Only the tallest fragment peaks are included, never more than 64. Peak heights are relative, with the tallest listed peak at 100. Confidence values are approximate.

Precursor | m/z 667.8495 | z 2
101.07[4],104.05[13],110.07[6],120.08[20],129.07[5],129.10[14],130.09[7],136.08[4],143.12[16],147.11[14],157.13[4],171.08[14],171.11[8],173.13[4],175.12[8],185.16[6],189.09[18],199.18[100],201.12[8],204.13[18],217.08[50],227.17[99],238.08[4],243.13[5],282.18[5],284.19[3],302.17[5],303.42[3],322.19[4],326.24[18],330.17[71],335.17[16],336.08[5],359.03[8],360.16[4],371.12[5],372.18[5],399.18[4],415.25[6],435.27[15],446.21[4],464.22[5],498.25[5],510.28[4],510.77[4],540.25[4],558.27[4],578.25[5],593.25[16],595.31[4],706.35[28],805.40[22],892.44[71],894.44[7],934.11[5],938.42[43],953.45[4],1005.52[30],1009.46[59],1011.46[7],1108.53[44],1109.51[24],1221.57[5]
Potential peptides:
1. TDLLSVIEEMGK | 99%
PTMs: none
Elemental formula: C57H99N13O21S
Theoretical neutral mass: 1333.6799 Da
Fragment assignments: 104.05 (immonium M), 129.10 (y1-H2O), 130.09 (y1-NH3), 147.11 (y1), 189.09 (a2), 204.13 (y2), 217.08 (b2), 302.17 (a3), 330.17 (b3), 335.17 (y3), 372.18 (int(IEE)), 446.21 (y4-H2O), 464.22 (y4), 593.25 (y5), 706.35 (y6), 805.40 (y7), 892.44 (y8), 1005.52 (y9)

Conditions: The sample was sourced from Homo sapiens. Experimental condition: strain: K562; treatment: none (nuclear proteome); extract: nuclear extract, FASP digest; method: label-free, SAX fractionation; fraction: SAX pH 3. Peptides were fragmented with HCD.